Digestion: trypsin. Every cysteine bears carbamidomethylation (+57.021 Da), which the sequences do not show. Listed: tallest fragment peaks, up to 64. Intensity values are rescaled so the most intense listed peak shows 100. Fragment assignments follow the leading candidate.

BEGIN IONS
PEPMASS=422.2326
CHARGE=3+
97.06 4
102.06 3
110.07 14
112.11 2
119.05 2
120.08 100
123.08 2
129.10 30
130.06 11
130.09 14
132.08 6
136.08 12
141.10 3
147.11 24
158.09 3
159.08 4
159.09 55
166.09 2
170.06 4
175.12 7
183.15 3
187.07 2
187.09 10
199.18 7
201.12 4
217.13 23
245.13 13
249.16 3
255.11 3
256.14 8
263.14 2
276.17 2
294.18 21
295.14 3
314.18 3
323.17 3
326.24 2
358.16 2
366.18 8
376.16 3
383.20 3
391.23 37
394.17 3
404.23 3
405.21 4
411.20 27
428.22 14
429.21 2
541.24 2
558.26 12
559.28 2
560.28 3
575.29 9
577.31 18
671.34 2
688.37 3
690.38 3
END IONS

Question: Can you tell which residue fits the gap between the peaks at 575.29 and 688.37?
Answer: They sit 113.08 apart, and that matches leucine or isoleucine (L/I) (residue mass 113.08).

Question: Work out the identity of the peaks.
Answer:
mz,ion
147.11,y(1) +K
294.18,y(2) +F
391.23,y(3) +P
577.31,y(4) +W
690.38,y(5) +L
314.18,b(3) +KAN
428.22,b(4) +N
575.29,b(5) +F
688.37,b(6) +L
129.10,y(1)-18
130.09,y(1)-17
276.17,y(2)-18
560.28,y(4)-17
411.20,b(4)-17
558.26,b(5)-17
671.34,b(6)-17
429.21,b(7)-17^2+
217.13,int(PF-28)
245.13,int(PF)
376.16,int(NNF)
120.08,imm(F)
159.09,imm(W)

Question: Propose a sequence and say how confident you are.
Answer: KANNFLWPFK
Reliability: 99%
Alternative assignments: none

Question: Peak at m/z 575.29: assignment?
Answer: m/z 575.29 is b(5): the first 5 residues (KANNF), charge 1+.

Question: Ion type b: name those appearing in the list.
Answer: b3, b4, b5 and b6.